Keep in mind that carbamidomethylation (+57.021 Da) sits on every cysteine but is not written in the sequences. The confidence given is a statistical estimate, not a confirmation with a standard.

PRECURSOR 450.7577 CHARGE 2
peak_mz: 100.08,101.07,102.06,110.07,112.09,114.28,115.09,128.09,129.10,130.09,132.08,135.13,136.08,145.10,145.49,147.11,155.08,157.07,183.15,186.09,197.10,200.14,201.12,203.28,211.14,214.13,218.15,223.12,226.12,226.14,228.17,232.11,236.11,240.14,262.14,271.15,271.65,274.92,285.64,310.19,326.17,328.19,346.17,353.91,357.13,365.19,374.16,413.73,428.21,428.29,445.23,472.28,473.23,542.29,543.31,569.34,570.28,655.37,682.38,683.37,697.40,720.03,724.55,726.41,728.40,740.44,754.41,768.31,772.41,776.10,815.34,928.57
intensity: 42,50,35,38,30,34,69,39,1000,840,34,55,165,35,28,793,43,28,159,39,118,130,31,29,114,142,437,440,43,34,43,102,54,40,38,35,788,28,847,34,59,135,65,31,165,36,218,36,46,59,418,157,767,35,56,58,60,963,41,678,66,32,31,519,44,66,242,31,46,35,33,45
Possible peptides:
- GRCVPLAK (99%)
Chemical formula: C38H69N13O10S
Theoretical neutral mass: 899.5011 Da
Share of listed intensity explained: 72%
Backbone bonds with an ion: 6 of 7
Source protein: Mucin-2 (Muc2, Q80Z19)
Location: 708-715
Protein's organism: Mus musculus
Residues the ladder does not order: G1-R2
Ion assignments: 129.10 y1-18; 655.37 a6; 285.64 b5^2; 130.09 y1-17; 147.11 y1; 473.23 b4; 683.37 b6; 726.41 a7; 218.15 y2; 445.23 a4; 754.41 b7; 374.16 b3; 357.13 b3-17; 183.15 int. PL-28; 214.13 b2; 200.14 y2-18; 197.10 b2-17; 211.14 int. PL; 346.17 a3; 570.28 b5; 428.29 y4; 413.73 y7-17^2; 542.29 a5; 201.12 y2-17; 112.09 R-17 immonium

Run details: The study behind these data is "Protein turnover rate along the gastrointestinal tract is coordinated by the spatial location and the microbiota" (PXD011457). Organism: Mus musculus. Experimental condition: fraction: SAX fraction pH 11. Protease: trypsin. Fragmentation technique: HCD.